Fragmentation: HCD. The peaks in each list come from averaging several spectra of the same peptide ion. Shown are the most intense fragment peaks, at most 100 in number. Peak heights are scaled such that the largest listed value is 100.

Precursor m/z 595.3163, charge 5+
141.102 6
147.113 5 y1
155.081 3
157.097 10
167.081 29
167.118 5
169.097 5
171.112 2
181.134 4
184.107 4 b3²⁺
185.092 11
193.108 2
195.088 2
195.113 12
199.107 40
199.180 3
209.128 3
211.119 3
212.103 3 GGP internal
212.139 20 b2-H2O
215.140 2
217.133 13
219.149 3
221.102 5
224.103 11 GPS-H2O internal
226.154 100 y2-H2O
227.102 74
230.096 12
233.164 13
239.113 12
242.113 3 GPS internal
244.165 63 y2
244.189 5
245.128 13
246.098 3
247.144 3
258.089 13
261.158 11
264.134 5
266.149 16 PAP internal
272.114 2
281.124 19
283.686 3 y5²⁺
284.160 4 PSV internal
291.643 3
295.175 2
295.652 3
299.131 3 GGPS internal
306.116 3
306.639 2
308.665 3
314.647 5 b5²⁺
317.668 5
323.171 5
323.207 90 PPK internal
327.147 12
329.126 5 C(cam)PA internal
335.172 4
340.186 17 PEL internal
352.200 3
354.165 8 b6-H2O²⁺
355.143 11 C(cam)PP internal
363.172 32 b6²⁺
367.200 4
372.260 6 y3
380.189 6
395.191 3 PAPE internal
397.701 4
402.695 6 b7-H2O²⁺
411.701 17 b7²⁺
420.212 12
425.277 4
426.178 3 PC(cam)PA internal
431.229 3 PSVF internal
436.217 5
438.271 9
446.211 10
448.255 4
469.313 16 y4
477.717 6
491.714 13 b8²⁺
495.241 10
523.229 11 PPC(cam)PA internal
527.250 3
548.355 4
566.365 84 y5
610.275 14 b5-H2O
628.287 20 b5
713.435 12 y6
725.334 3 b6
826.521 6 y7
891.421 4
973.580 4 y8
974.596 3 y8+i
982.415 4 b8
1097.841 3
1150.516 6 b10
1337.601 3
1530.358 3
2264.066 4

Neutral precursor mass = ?
(m/z − 1.00728) × 5 = 2971.545 Da.

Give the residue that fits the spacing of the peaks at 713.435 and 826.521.
They sit 113.086 apart, and that matches leucine or isoleucine (L/I) (residue mass 113.084).

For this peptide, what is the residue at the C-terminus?
Lysine, written K.

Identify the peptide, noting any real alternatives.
{"KTHTC(cam)PPC(cam)PAPELLGGPSVFLFPPKPK": "high"}